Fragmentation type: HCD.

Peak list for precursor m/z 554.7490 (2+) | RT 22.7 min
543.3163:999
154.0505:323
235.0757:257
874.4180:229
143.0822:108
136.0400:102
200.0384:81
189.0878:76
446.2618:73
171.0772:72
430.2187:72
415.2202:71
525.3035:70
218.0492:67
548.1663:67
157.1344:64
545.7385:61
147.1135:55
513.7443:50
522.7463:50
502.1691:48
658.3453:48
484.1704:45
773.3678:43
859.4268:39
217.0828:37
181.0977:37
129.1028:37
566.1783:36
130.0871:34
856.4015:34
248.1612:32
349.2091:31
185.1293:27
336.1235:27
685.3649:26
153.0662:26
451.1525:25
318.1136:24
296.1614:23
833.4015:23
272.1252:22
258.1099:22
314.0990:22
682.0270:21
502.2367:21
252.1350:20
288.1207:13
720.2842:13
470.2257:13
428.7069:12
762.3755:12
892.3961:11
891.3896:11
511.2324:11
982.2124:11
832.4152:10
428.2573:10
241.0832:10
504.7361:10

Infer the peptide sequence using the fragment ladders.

The uncharged mass of the precursor at m/z 554.7490 (2+) is 1107.483 Da.

The y-ion series, read from the C-terminus, with a start of 19.018 (water plus a proton):
y1 147.1135: +128.0957 = K
y2 248.1612: +101.0477 = T
y3 349.2091: +101.0479 = T
y4 446.2618: +97.0527 = P
y5 543.3163: +97.0545 = P
y6 658.3453: +115.0290 = D
y7 773.3678: +115.0225 = D
y8 874.4180: +101.0502 = T
MH+ exceeds the last y ion by 234.07, corresponding to maybe M(+15.99) + S; order not shown

The b ladder begins at 1.007 (a proton) and is read from the N-terminus:
b2 235.0757: +234.0684 = maybe M(+15.99) + S; order not shown
b3 336.1235: +101.0478 = T
b4 451.1525: +115.0290 = D
b5 566.1783: +115.0258 = D

Together the steps give [234.0684]TDDPPTTK, with each open stretch written as its mass.

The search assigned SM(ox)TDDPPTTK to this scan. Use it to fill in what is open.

The gap of 234.0684 is SM(ox), calculated 234.067.
Peptide mass: 1107.475 Da (calculated).

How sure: near certain
Fragment matches:
129.10	y1-H2O
130.09	y1-NH3
147.11	y1
171.08	b2-CH4SO
189.09	int. TD-CO
217.08	int. TD
235.08	b2
248.16	y2
272.13	b3-CH4SO
296.16	int. PPT
318.11	b3-H2O
336.12	b3
349.21	y3
428.71	y8-H2O^2+
446.26	y4
451.15	b4
511.23	y9^2+
522.75	prec-CH4SO^2+
525.30	y5-H2O
543.32	y5
545.74	prec-H2O^2+
548.17	b5-H2O
566.18	b5
658.35	y6
773.37	y7
856.40	y8-H2O
874.42	y8